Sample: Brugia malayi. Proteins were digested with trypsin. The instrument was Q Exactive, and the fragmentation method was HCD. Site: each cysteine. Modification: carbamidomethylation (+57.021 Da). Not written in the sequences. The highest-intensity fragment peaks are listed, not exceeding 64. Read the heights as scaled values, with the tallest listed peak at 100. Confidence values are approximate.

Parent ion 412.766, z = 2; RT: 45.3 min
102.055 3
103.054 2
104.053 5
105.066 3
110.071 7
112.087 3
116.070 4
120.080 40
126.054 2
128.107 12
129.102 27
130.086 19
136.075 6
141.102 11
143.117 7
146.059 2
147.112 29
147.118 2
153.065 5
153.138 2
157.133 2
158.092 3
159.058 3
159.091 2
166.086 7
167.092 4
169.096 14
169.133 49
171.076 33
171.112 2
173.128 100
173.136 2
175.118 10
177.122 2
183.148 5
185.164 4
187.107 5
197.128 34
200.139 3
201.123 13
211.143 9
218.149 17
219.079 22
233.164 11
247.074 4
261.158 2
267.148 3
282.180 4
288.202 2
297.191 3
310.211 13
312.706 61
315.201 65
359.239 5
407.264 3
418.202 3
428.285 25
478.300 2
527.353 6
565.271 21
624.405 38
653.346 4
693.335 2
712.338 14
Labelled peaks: y1-H2O (129.102), y1-NH3 (130.086), PA-CO internal (141.102), y1 (147.112), PA internal (169.096), PV-CO internal (169.133), a2 (173.128), IP-CO internal (183.148), PV internal (197.128), y2-H2O (200.139), b2 (201.123), IP internal (211.143), y2 (218.149), LPA internal (282.180), y3-H2O (297.191), IPV internal (310.211), y6++ (312.706), y3 (315.201), PVLP internal (407.264), y4 (428.285), PVLPA internal (478.300), y5 (527.353), y6 (624.405)
Call: SIPVLPAK - confident
Modified residues: none
Molecular formula: C39H69N9O10
Explained intensity: 67%
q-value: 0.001
Protein match: Malic enzyme (Bma-men-1.1, A0A4E9FFV8)
Neutral mass: 823.517 Da
Order not fixed by the main ion series: S1-I2